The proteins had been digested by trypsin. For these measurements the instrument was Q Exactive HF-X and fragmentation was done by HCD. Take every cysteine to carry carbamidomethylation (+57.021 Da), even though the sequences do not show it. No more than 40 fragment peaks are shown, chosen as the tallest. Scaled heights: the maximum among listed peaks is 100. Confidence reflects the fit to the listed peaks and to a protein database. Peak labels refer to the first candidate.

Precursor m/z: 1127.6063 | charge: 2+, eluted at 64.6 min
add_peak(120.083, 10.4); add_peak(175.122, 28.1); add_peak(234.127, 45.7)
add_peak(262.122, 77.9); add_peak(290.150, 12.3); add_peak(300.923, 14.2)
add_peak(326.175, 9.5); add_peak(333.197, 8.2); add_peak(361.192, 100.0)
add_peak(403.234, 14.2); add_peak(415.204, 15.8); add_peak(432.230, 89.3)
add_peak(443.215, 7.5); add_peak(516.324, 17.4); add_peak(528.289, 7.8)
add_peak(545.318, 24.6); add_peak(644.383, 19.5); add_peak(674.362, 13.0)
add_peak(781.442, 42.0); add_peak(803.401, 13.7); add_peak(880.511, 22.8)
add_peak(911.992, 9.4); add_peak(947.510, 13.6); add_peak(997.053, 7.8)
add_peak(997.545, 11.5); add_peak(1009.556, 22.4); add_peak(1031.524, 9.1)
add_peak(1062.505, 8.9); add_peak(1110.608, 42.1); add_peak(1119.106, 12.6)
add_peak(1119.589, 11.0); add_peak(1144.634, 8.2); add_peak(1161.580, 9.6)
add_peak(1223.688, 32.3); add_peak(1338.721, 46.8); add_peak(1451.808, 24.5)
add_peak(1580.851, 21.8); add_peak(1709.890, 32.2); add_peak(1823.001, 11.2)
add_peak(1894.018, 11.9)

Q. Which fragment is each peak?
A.
  120.083 Imm-F
  175.122 y1
  234.127 a2
  262.122 b2
  290.150 y2
  333.197 a3
  361.192 b3
  403.234 y3
  415.204 b4-NH3
  432.230 b4
  516.324 y4
  528.289 b5-NH3
  545.318 b5
  644.383 y5
  674.362 b6
  781.442 y6
  803.401 b7
  880.511 y7
  911.992 y15++
  947.510 y16++
  997.053 y17++
  1009.556 y8
  1031.524 b9
  1110.608 y9
  1223.688 y10
  1338.721 y11
  1451.808 y12
  1580.851 y13
  1709.890 y14
  1894.018 y16

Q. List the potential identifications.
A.
1) NFVAIEELDLTEVHQLLDR 99%

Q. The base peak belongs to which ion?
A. The m/z 361.192 peak is b3, meaning the first 3 residues (NFV), charge 1+.

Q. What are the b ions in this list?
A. b2, b3, b4, b5, b6, b7 and b9.

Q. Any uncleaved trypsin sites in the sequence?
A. No missed sites.